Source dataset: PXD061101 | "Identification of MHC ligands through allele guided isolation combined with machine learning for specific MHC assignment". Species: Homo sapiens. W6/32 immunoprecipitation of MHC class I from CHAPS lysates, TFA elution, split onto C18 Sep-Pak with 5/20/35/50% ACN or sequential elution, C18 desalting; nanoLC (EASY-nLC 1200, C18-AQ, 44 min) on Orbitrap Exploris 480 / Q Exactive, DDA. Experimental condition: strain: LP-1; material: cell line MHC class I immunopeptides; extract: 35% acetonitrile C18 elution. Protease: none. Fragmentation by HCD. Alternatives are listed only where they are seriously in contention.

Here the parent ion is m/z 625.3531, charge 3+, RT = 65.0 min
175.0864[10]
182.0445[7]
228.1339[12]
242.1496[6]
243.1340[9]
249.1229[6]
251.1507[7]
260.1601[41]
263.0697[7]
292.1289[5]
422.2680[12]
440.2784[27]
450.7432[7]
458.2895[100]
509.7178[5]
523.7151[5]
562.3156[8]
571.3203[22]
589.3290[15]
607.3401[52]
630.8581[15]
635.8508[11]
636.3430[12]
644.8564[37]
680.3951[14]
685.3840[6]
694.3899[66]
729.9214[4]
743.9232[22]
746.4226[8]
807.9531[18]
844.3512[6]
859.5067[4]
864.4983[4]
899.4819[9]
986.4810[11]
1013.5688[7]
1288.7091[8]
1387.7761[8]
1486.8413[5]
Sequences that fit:
1. KKEIHLYQTFVVQLQ - 90%
PTMs: none
Elemental formula: C88H140N22O23
Precursor error: -4.6 ppm
Explained intensity: 49%
Bonds covered: 6 of 14
From protein: Cytokine receptor common subunit gamma (IL2RG, P31785)
Species: Homo sapiens
Matched peaks: 228.1339: internal VQ | 242.1496: y2-H2O | 243.1340: y2-NH3 | 249.1229: internal TF | 251.1507: internal IH | 260.1601: y2 | 292.1289: internal YQ | 562.3156: b9-H2O²⁺ | 571.3203: b9²⁺ | 635.8508: b10-H2O²⁺ | 636.3430: b10-NH3²⁺ | 644.8564: b10²⁺ | 685.3840: b11-H2O²⁺ | 694.3899: b11²⁺ | 743.9232: b12²⁺ | 807.9531: b13²⁺ | 864.4983: b14²⁺ | 1288.7091: b10 | 1387.7761: b11 | 1486.8413: b12